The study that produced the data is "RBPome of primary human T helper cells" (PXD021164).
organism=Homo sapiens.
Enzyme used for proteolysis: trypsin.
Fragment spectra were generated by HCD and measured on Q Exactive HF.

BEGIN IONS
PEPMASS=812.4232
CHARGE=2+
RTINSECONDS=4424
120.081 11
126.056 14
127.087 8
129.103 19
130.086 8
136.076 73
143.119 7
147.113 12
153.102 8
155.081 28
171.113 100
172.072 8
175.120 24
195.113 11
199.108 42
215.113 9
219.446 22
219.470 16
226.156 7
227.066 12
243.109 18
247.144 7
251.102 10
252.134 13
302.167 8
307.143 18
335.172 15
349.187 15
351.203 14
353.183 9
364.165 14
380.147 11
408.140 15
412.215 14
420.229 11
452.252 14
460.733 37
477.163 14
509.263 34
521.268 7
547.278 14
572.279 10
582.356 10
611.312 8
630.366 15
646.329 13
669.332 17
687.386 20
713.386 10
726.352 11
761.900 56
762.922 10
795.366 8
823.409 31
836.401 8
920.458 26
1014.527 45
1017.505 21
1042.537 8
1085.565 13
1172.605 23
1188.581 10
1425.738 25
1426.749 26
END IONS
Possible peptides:
* TPPGVSAPTE[+57.0215]PLLC[+57.0215]K (confidence 0.70)
Observed mass: 1622.832 Da
Identified fragments: 129.103 is y1-H2O, 130.086 is y1-NH3, 147.113 is y1, 171.113 is a2, 199.108 is b2, 252.134 is PPG internal, 307.143 is y2, 335.172 is b4-H2O, 351.203 is PPGV internal, 353.183 is b4, 420.229 is y3, 452.252 is b5, 521.268 is b6-H2O, 630.366 is y5, 713.386 is y13(2+), 761.900 is y14(2+), 1014.527 is y8, 1085.565 is y9, 1172.605 is y10, 1425.738 is y13, 1426.749 is y13 iso1